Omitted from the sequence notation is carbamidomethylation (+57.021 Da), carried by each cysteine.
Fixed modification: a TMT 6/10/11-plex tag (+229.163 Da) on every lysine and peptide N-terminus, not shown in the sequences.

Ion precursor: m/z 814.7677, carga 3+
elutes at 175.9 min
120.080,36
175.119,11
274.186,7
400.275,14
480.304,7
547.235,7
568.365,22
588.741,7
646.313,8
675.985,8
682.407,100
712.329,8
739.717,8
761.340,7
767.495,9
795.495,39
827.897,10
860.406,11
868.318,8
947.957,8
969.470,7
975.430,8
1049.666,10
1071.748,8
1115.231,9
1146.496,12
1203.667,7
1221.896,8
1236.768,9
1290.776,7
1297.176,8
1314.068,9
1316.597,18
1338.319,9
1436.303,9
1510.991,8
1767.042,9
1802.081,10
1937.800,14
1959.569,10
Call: GLPANLFAIGIGNDVDENEVR [99%]
Chemical formula: C104[13C]4H173N28[15N]O35 | Explained intensity: 58% | Source protein: VWFA domain-containing protein (MGAL_10B019110, A0A8B6EJR9) | Organism: Mytilus galloprovincialis | Neutral mass: 2441.281 Da | Order not shown by the fragments: G1-L2, P3-A4, F7-I9, G10-I11, G12-N13, E17-E19
Identified fragments:
120.08  F immonium
175.12  y1
274.19  y2
400.28  b2
568.37  b4
646.31  y5
682.41  b5
761.34  y6
767.50  a6
795.50  b6
860.41  y7
975.43  y8
1146.50  y10
1316.60  y12

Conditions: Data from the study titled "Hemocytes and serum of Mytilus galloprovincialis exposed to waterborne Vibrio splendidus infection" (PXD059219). This one is from Mytilus galloprovincialis. Experimental condition: run type: fraction series; material: hemocytes; tmt mix: 5 control and 5 Vibrio splendidus infected pools; fraction: high pH fraction 5. Digestion of the proteins employed trypsin. The instrument in this experiment was LTQ Orbitrap Elite.